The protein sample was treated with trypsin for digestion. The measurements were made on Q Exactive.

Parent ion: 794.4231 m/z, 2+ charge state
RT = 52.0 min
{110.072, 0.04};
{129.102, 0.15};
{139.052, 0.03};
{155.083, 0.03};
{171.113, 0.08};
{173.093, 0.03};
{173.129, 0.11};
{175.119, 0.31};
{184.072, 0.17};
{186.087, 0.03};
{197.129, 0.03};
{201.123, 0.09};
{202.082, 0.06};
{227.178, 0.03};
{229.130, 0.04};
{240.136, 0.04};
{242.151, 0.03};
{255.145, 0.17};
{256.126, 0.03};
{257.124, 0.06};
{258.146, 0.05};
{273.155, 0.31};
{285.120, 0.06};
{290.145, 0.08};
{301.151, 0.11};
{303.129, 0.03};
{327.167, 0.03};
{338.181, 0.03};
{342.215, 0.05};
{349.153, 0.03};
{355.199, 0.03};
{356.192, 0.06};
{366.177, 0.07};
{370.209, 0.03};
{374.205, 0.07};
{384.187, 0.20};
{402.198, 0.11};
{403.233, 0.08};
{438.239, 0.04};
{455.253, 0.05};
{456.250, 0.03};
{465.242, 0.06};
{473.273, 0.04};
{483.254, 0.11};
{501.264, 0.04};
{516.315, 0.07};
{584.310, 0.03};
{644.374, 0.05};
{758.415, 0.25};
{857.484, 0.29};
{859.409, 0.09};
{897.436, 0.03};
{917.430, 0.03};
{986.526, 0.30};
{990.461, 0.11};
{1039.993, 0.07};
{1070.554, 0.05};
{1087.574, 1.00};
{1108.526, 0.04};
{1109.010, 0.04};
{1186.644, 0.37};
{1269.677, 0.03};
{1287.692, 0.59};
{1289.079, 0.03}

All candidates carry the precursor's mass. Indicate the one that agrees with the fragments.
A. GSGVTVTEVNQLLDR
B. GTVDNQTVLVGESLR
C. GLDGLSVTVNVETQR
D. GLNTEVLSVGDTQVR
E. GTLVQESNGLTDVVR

(A)

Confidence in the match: 99%
Assignments:
173.129	internal VT-CO
175.119	y1
184.072	b3-H2O
201.123	internal VT
202.082	b3
227.178	internal LL
240.136	internal GVT-H2O
242.151	internal QL
258.146	internal GVT
273.155	a4
290.145	y2
301.151	b4
356.192	internal NQL
374.205	a5
384.187	b5-H2O
402.198	b5
403.233	y3
473.273	a6
483.254	b6-H2O
501.264	b6
516.315	y4
584.310	b7-H2O
644.374	y5
758.415	y6
857.484	y7
986.526	y8
1070.554	y9-NH3
1087.574	y9
1186.644	y10
1269.677	y11-H2O
1287.692	y11